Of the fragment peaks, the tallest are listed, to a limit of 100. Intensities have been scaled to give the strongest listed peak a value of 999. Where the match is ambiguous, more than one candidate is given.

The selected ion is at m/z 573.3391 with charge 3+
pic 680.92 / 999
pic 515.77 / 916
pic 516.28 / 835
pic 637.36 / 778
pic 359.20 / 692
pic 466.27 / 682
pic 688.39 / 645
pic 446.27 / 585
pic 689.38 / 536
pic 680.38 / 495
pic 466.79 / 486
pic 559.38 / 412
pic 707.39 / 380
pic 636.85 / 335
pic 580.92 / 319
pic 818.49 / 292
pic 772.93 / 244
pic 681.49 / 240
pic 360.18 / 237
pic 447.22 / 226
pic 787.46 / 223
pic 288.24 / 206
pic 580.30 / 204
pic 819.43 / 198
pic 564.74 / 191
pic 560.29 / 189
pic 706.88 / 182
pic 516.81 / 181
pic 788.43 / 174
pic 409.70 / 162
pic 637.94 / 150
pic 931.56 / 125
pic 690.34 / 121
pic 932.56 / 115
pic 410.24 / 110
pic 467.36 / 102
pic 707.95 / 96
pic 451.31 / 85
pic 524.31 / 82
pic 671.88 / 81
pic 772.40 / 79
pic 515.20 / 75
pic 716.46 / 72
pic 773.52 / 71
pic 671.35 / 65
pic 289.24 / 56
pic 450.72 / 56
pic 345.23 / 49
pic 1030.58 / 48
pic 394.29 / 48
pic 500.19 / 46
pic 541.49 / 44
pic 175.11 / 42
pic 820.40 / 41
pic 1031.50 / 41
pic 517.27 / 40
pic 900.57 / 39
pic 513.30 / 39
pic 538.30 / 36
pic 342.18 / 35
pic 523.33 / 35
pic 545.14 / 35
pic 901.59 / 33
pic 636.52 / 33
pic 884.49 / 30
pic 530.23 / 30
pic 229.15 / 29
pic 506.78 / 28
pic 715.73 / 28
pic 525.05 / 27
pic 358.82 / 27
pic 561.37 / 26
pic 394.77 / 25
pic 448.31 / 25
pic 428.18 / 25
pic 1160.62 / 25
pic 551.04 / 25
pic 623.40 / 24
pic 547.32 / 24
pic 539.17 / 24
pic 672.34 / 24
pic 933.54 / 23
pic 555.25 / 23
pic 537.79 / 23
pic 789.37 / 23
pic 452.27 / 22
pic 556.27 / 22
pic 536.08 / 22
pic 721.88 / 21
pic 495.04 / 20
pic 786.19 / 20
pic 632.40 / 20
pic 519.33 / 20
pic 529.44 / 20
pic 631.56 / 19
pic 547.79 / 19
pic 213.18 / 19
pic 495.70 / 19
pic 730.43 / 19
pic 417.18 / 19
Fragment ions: 175.11: y1 | 288.24: y2 | 342.18: y3-NH3 | 359.20: y3 | 360.18: y3 M+1 | 394.29: y7^2 | 409.70: b5^2 | 446.27: y4 | 447.22: y4 M+1 | 466.27: b6^2 | 516.28: b7^2 | 519.33: b2 | 559.38: y5 | 560.29: y5 M+1 | 580.30: b8^2 | 637.36: b9^2 | 671.88: b10-H2O^2 or b10-NH3^2 | 680.38: b10^2 | 688.39: y6 | 706.88: b11-H2O^2 | 772.93: b12^2 | 787.46: y7 | 818.49: b5 | 819.43: b5 M+1 | 900.57: y8 | 931.56: b6 | 1030.58: b7
Peptide: (+304.21)-DVGIELVEISALR
Assignment confidence: 99%
Other possibilities: nothing close
Mods: a TMTpro tag on the N-terminus
Molecular formula: C70[13C]7H133N17[15N]2O24
Bond coverage: 9 of 12
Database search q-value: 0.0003
From protein: Anthranilate phosphoribosyltransferase (trpD, A0A291Q5S6)
Taxon: Streptomyces formicae
Neutral mass: 1716.995 Da

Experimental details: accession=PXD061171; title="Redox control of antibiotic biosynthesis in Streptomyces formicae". Organism: Streptomyces formicae. Sample conditions: material: whole-cell biomass; medium: SFM agar; time: 5 days growth. Protein cleavage by trypsin. Fragmentation: CID; instrument: Orbitrap Eclipse. The fragment scans are low resolution (about ±0.5 m/z).